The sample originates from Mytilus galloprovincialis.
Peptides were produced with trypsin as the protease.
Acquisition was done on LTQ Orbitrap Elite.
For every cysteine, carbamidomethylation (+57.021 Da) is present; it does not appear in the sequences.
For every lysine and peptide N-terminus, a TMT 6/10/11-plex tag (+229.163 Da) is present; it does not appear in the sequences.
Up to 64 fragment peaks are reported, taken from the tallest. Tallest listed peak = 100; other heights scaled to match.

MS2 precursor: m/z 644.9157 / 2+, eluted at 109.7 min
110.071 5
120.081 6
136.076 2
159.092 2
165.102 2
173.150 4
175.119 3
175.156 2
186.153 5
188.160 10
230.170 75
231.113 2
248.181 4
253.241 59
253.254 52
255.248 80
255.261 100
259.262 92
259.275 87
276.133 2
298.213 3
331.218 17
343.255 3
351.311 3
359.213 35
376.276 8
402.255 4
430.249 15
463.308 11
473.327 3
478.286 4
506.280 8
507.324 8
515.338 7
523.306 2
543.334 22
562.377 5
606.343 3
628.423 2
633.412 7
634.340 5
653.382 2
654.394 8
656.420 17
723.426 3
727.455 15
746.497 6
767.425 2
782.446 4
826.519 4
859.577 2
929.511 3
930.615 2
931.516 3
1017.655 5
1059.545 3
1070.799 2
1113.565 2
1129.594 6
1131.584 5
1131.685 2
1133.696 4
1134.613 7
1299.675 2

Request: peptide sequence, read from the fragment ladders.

The precursor appears at m/z 644.9157 with charge 2+; its neutral mass is 1287.817 Da.

Series: y; read from: C-terminus; start: water plus a proton (19.018):
y1 376.276: +357.258 = K(+229.16)
y2 463.308: +87.032 = S
y3 562.377: +99.069 = V
y4 633.412: +71.035 = A
y5 746.497: +113.085 = L/I
y6 859.577: +113.080 = L/I
y7 930.615: +71.038 = A
From the last y ion up to MH+: 358.21 = E with the terminal +229.16

Here is the b series, read from the N-terminus and starting from a proton (1.007):
b1 359.213: +358.206 = E with the terminal +229.16
b2 430.249: +71.036 = A
b3 543.334: +113.085 = L/I
b4 656.420: +113.086 = L/I
b5 727.455: +71.035 = A
b6 826.519: +99.064 = V
What is left from the last b ion to MH+ less water: 444.29 = a gap (could be K(+229.16) + S, in either order)

EALLAVSK is the matched peptide, and its calculated mass is 1287.817 Da. Note that the steps do not separate L from I.

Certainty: confident
Marked peaks: 230.170 = intact tag, 359.213 = b1, 543.334 = b3, 656.420 = b4, 331.218 = a1, 430.249 = b2, 727.455 = b5, 463.308 = y2, 376.276 = y1, 515.338 = a3, 633.412 = y4, 746.497 = y5, 562.377 = y3, 402.255 = a2, 826.519 = b6, 298.213 = internal-ALL, 859.577 = y6, 628.423 = a4, 930.615 = y7